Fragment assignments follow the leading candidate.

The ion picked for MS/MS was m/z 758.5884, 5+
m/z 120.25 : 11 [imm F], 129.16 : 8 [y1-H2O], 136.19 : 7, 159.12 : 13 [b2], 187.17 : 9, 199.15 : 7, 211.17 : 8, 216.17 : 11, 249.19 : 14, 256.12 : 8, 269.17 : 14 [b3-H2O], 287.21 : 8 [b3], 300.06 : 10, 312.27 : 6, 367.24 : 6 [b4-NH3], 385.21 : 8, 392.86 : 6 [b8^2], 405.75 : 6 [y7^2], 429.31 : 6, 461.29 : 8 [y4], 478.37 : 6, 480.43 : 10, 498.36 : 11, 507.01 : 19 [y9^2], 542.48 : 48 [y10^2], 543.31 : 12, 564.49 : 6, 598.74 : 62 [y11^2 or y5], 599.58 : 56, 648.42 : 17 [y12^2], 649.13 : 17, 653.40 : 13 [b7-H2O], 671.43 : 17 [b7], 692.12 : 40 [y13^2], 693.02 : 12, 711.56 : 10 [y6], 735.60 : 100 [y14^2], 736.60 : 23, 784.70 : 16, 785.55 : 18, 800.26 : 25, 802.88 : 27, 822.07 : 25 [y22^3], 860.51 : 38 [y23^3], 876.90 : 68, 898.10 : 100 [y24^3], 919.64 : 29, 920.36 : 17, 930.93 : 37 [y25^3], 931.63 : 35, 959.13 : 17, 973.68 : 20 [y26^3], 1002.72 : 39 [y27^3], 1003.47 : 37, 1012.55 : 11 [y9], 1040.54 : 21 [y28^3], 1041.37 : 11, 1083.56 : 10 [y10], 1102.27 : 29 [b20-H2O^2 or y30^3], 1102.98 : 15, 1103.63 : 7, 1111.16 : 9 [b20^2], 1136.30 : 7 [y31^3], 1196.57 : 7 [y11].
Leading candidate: ASQPTSVISQVIDMRDEEFSVSSVLASDVIHASRK
Assignment confidence: firm, 99%
Mass error: +0.1 ppm | Share of listed intensity explained: 57% | Protein match: Serine/threonine-protein kinase MRCK alpha (Cdc42bpa, Q3UU96) | Protein's organism: Mus musculus | Observed mass: 3787.906 Da | Residues whose order the peaks leave open: A1-S2, T5-V7, M14-S20, S27-D28, I30-H31, A32-K35

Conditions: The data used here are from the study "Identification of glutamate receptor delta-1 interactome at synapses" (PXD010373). The sample under study is from Mus musculus. The study maps proteins that bind the glutamate receptor delta-1 (GluD1) at developing synapses, to explain how it organises inhibitory synapses. GluD1 was immunoprecipitated from synaptic membrane fractions of postnatal day 15 mouse brains in three independent replicates, each compared with a control pull-down using total rabbit IgG. Recorded for this sample: strain: Swiss; material: brain synaptic membrane fraction; time: postnatal day 15; extract: immunoprecipitation, on-bead tryptic digest. The enzyme used for digestion was trypsin. Spectra were acquired by HCD fragmentation; the instrument was Orbitrap Fusion Lumos. The fragment scans are low resolution (about ±0.5 m/z).